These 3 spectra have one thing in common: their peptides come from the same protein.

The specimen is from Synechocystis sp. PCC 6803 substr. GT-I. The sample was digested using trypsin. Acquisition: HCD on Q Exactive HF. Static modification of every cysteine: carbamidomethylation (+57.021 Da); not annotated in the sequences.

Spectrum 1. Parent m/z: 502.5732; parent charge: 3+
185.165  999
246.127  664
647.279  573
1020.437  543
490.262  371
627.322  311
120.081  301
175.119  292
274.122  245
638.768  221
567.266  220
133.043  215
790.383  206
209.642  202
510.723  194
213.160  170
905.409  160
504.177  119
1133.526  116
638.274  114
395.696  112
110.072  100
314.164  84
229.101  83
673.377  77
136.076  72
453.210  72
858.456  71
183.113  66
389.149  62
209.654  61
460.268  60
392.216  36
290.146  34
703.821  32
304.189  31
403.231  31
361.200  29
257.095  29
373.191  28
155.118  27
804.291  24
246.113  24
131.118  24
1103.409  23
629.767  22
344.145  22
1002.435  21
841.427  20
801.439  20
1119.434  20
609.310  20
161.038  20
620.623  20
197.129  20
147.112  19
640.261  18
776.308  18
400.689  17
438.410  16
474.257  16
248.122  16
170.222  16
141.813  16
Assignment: VICLDDYHSLDR - 0.99
Explained peaks: 110.072 immonium H, 133.043 immonium C(cam), 136.076 immonium Y, 175.119 y1+, 185.165 a2+, 213.160 b2+, 246.127 int(IC-CO), 274.122 int(IC), 290.146 y2+, 314.164 y5++, 344.145 int(LDD), 373.191 b3+, 389.149 int(CLD), 395.696 y6++, 403.231 y3+, 453.210 y7++, 490.262 y4+, 504.177 int(CLDD), 510.723 y8++, 567.266 y9++, 609.310 y5-H2O+, 627.322 y5+, 638.274 y10-H2O++, 638.768 y10-NH3++, 647.279 y10++, 703.821 y11++, 790.383 y6+, 905.409 y7+, 1002.435 y8-H2O+, 1020.437 y8+, 1133.526 y9+

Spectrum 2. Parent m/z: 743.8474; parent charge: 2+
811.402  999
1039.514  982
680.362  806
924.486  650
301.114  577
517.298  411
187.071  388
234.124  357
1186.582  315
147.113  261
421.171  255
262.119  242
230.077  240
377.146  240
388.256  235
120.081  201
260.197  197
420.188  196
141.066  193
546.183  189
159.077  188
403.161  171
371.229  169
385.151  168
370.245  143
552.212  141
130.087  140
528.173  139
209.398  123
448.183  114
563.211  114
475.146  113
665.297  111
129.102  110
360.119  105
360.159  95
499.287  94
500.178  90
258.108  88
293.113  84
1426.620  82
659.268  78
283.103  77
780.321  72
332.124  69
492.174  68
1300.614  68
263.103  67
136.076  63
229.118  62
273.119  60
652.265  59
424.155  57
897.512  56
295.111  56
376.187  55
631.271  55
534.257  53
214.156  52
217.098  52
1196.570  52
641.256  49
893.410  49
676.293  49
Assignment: AN[+0.9840]NFDLMYEQIK - 0.98
Explained peaks: 120.081 immonium F, 129.102 y1-H2O+, 130.087 y1-NH3+, 136.076 immonium Y, 147.113 y1+, 159.077 a2+, 187.071 b2+, 229.118 int(DL), 230.077 int(N[+0.9840]N), 234.124 int(NF-CO), 258.108 int(EQ), 260.197 y2+, 262.119 int(NF), 263.103 int(FD), 273.119 a3+, 283.103 b3-H2O+, 293.113 int(YE), 295.111 int(MY), 301.114 b3+, 360.159 int(DLM), 370.245 y3-H2O+, 371.229 y3-NH3+, 376.187 int(FDL), 377.146 int(N[+0.9840]NF), 388.256 y3+, 403.161 int(YEQ-H2O), 420.188 a4+, 421.171 int(YEQ), 424.155 int(MYE), 448.183 b4+, 492.174 int(N[+0.9840]NFD), 499.287 y4-H2O+, 517.298 y4+, 534.257 int(YEQI), 546.183 b5-NH3+, 552.212 int(MYEQ), 563.211 b5+, 659.268 b6-NH3+, 676.293 b6+, 680.362 y5+, 811.402 y6+, 924.486 y7+, 1039.514 y8+, 1186.582 y9+, 1300.614 y10+

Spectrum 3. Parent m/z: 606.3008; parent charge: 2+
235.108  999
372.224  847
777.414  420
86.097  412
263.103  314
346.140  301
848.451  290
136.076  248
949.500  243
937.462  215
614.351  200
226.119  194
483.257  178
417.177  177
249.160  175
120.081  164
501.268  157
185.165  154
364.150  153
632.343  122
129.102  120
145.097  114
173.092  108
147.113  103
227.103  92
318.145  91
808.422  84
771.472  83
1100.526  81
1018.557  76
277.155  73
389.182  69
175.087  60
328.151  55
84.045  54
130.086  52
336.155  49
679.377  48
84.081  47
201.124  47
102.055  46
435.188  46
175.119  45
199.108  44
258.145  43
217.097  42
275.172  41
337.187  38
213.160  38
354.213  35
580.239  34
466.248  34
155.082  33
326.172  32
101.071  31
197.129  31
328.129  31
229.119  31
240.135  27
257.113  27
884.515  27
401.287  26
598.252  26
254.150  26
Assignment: DFTAYIEPQK - 0.99
Explained peaks: 84.045 immonium E-H2O, 84.081 immonium K-NH3, 86.097 immonium L/I, 101.071 immonium Q, 102.055 immonium E, 120.081 immonium F, 129.102 y1-H2O+, 130.086 y1-NH3+, 136.076 immonium Y, 145.097 int(TA-CO), 147.113 y1+, 155.082 int(TA-H2O), 173.092 int(TA), 199.108 int(EP-CO), 226.119 int(PQ), 227.103 int(EP), 235.108 a2+, 249.160 int(YI-CO), 258.145 y2-NH3+, 263.103 b2+, 275.172 y2+, 277.155 int(YI), 336.155 a3+, 346.140 b3-H2O+, 354.213 y3-H2O+, 364.150 b3+, 372.224 y3+, 417.177 b4-H2O+, 435.188 b4+, 466.248 y8-H2O++, 483.257 y4-H2O+, 501.268 y4+, 580.239 b5-H2O+, 598.252 b5+, 614.351 y5+, 777.414 y6+, 848.451 y7+, 949.500 y8+

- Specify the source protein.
  Phosphoribulokinase (prk, P37101).

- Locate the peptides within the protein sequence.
  VICLDDYHSLDR (39-50), ANNFDLMYEQIK (65-76), DFTAYIEPQK (167-176).

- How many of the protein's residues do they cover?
  34 of 332 residues, which is 10%.